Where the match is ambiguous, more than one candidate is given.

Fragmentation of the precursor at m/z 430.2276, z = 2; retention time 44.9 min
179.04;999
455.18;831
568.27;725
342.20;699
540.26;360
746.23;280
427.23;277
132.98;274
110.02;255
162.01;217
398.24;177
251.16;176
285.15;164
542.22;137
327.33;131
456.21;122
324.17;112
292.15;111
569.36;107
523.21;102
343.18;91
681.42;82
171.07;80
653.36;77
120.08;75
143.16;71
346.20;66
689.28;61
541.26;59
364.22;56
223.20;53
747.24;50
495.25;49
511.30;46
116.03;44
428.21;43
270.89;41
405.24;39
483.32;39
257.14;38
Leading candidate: LGFHLLC(cam) (very high, 99%)
PTMs: carbamidomethylation on C7
Calculated monoisotopic mass: 858.4422 Da
Peptide ends: one end was not made by the enzyme
Residues whose order the peaks leave open: none
Labelled peaks: y1 179.04, y2 292.15, y3 405.24, y4 542.22, y5 689.28, y6 746.23, b2 171.07, b4 455.18, b5 568.27, b6 681.42, y1-NH3 162.01, a2 143.16, a4 427.23, a5 540.26, a6 653.36, H immonium 110.02, F immonium 120.08, b4 isotope 456.21, b5 isotope 569.36, y6 isotope 747.24

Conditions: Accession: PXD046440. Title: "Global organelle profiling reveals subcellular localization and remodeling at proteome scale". The study's record names Homo sapiens and Human coronavirus OC43. The enzyme used for digestion was trypsin. For these measurements the instrument was Orbitrap Fusion Lumos and fragmentation was done by HCD. Low-resolution MS/MS; allow 0.5 m/z on fragment masses.